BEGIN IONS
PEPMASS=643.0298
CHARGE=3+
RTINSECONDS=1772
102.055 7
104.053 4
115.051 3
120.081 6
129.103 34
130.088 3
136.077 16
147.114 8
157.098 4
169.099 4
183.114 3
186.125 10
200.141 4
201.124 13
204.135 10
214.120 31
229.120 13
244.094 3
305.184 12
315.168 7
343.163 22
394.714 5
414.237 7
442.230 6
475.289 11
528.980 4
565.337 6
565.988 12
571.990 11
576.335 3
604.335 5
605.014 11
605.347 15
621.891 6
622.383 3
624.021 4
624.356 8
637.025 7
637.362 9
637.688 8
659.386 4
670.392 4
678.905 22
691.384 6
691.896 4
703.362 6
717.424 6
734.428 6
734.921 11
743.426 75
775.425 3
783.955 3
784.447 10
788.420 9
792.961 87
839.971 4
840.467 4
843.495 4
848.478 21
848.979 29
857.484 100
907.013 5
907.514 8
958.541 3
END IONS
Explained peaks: 102.055 = immonium E, 115.051 = b2, 129.103 = y1-H2O, 130.088 = y1-NH3, 147.114 = y1, 157.098 = internal GV, 186.125 = a3, 201.124 = y4-NH3++, 204.135 = y2, 214.120 = b3, 229.120 = internal VE, 244.094 = internal EN, 305.184 = y3, 315.168 = a4, 343.163 = b4, 414.237 = y8-H2O++, 442.230 = b5, 475.289 = y5, 565.337 = y10++, 571.990 = y15+++, 604.335 = y6, 605.014 = y16+++, 605.347 = y16+++ isotope, 624.021 = y17+++, 624.356 = y17+++ isotope, 637.025 = parent-H2O+++, 637.362 = parent-H2O+++ isotope, 670.392 = y12-NH3++, 678.905 = y12++, 717.424 = y7, 734.428 = y13-H2O++, 734.921 = y13-NH3++, 743.426 = y13++, 783.955 = y14-H2O++, 784.447 = y14-NH3++, 792.961 = y14++, 848.478 = y15-H2O++, 848.979 = y15-NH3++, 857.484 = y15++, 907.013 = y16++, 907.514 = y16++ isotope
Top candidate: GGVEVENLRKQLEGLTGK
ID confidence: 99%
PTMs: none
Mass error: +7.3 ppm
Intensity explained: 84%
Backbone bonds with an ion: 13 of 17
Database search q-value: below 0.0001
Protein: Small ribosomal subunit protein uS3 (rpsC, A0A8S0XVA3)
Location: 79-96
Taxon: Acididesulfobacillus acetoxydans
Neutral mass: 1926.068 Da
Order not shown by the fragments: N7-L8, R9-Q11, G14-L15

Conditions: The analysed material came from Acididesulfobacillus acetoxydans. Conditions of this sample: strain: DSM 29876; material: cells; medium: anoxic basal medium with glycerol and yeast extract; time: mid-exponential phase; treatment: sulfate as electron acceptor (20 mM sulfate). Proteins were subjected to digestion with trypsin. Fragmentation by HCD; spectra measured on Orbitrap Exploris 480.